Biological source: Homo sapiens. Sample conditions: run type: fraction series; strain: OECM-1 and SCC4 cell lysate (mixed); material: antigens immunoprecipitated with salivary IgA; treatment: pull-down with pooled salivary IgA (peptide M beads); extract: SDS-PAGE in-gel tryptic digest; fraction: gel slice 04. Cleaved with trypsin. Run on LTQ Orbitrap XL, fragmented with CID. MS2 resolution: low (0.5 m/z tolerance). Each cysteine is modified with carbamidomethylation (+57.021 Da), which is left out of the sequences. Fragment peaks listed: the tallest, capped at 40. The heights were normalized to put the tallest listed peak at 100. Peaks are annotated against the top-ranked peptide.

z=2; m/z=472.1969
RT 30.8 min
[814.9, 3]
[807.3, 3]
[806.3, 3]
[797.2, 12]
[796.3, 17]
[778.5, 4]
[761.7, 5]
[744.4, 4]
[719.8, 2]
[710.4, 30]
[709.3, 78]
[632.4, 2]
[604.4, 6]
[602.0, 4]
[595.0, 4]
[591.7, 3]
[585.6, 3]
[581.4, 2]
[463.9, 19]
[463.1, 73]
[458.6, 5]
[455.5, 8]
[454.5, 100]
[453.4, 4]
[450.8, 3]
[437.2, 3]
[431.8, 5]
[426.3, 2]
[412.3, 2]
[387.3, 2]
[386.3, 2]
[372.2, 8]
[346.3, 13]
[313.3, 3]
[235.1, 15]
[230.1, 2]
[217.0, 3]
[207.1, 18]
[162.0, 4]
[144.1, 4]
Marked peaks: 709.3 [y6], 796.3 [y7], 235.1 [b2], 346.3 [y6-H2O²⁺], 207.1 [a2], 710.4 [y6+i]
Interpretation: M(ox)SDICSSK (prob. 98%)
Modified residues: oxidation on M1 | Formula: C35H62N10O16S2 | Calculated mass: 942.3787 Da | Explained intensity: 35% | Cleavages seen: 2 of 7 | Species: Homo sapiens